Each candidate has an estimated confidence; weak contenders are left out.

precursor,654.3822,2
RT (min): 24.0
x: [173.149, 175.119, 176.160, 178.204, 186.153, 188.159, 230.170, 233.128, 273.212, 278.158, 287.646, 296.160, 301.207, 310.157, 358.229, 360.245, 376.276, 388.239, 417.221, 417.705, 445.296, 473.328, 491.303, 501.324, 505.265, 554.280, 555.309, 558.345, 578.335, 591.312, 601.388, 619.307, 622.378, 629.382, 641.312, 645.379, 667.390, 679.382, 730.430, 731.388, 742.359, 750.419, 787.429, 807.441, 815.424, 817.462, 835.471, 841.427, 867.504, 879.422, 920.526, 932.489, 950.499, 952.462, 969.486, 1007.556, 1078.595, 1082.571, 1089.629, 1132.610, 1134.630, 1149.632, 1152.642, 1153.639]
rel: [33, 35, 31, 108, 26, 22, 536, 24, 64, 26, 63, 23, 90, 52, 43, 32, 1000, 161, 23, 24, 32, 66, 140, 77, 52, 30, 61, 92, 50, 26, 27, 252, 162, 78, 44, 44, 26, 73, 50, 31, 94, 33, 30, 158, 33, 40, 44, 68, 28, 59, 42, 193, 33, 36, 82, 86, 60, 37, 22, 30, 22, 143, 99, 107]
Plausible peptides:
#1 [TMT6plex]-ASLQESSK[TMT6plex] (low, 45%)
#2 [TMT6plex]-ALSQESSK[TMT6plex] (very low, 30%)
The order of two neighbouring residues is in doubt.
Precursor neutral mass: 1306.750 Da
Identified fragments (best match): 230.170 tag ion, 273.212 a1, 301.207 b1, 360.245 a2, 376.276 y1, 388.239 b2, 445.296 y2-H2O, 473.328 a3, 501.324 b3, 601.388 a4, 629.382 b4, 645.379 prec-H2O++, 679.382 y4, 807.441 y5, 920.526 y6, 932.489 b7, 1007.556 y7

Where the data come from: organism=Mus musculus. Sample conditions: run type: fraction series; material: liver; genotype: Hlcs floxed; time: 24 h fasted; tmt mix: eGFP-injected control and iCre-injected Hlcs liver knockout; fraction: 2. Protease for the digest: trypsin. The measurements used Orbitrap Fusion Lumos as the mass spectrometer and HCD for fragmentation.